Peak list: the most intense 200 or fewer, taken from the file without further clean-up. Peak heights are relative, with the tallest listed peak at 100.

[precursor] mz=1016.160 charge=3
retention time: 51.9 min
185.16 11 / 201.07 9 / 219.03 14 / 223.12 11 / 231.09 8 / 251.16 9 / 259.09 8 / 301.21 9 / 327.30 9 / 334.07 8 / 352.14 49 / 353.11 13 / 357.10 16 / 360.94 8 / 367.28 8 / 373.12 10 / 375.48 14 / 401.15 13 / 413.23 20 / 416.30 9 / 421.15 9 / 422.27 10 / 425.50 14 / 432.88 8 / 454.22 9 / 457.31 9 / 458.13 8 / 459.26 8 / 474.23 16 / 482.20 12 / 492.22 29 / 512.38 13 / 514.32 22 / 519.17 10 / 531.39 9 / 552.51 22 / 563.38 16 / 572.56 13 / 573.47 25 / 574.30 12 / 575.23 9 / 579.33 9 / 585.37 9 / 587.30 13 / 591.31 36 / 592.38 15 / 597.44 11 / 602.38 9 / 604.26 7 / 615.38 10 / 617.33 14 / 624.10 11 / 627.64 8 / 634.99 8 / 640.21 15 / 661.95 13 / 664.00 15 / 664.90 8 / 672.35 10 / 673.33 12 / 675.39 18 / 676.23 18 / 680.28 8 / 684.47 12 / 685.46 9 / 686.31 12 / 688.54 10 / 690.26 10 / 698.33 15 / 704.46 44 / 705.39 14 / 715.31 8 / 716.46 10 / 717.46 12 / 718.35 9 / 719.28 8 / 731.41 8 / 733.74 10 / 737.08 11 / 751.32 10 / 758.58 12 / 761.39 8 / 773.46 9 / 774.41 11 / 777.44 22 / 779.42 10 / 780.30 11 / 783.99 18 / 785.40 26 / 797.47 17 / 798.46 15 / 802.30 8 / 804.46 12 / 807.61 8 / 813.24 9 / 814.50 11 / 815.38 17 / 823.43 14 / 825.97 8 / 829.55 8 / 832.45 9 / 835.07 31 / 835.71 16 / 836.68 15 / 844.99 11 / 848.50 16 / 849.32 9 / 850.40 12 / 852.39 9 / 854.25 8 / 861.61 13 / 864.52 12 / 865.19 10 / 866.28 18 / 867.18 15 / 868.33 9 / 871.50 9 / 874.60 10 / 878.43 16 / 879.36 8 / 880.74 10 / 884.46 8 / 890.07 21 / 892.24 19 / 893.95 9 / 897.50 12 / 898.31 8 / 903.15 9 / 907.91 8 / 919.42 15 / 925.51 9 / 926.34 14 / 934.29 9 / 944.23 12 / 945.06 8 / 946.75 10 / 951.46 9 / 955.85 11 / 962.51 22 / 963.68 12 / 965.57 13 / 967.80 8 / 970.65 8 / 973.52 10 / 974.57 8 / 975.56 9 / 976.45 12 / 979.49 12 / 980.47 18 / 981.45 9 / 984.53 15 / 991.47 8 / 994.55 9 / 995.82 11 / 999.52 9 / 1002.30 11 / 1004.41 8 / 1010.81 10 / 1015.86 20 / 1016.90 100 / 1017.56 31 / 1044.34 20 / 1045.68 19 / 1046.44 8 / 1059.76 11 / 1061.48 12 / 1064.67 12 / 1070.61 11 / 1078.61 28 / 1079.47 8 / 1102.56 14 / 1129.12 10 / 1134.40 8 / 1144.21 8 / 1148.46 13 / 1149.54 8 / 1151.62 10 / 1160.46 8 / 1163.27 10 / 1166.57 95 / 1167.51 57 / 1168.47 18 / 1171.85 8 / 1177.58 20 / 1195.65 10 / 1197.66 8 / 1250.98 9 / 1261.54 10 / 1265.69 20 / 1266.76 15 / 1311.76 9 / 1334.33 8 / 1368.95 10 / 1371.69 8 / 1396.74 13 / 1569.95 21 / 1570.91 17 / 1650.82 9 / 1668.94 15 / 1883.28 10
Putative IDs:
1. SYLGAVISTSSETASDVIVPTVDTTTVM(+15.99)AD [0.90]
Modified residues: oxidation on M28
Elemental formula: C129H212N30O52S
Matched intensity: 19%
Backbone bonds with an ion: 13 of 29
Peptide ends: one end was not made by the enzyme
Fragment assignments:
352.14	y3 +M(+15.99)AD
1166.57	y11
1265.69	y12 +V
251.16	b2 +SY
421.15	b4 +LG
492.22	b5 +A
591.31	b6 +V
704.46	b7 +I
979.49	b10 +STS
1195.65	b12 +SE
785.40	b16^2+
1668.94	b17 +V
835.07	b17^2+
1197.66	b24^2+
223.12	a2
353.11	y3 iso1
592.38	b6 iso1
705.39	b7 iso1
1167.51	y11 iso1
1266.76	y12 iso1

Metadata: Sample details: organism: Ruminiclostridium cellulolyticum + Desulfovibrio vulgaris + Methanospirillum hungatei + Methanosaeta concilii; strain: H10 + Hildenborough + JF-1 + GP6; material: cells (quad-culture cell pellet); medium: modified VM medium with 10 g/L cellulose. Protein digestion was performed with trypsin. The peptide ions were fragmented by HCD; the mass spectrometer was LTQ Orbitrap Elite. Fragment masses are of low resolution, good to about 0.5 m/z.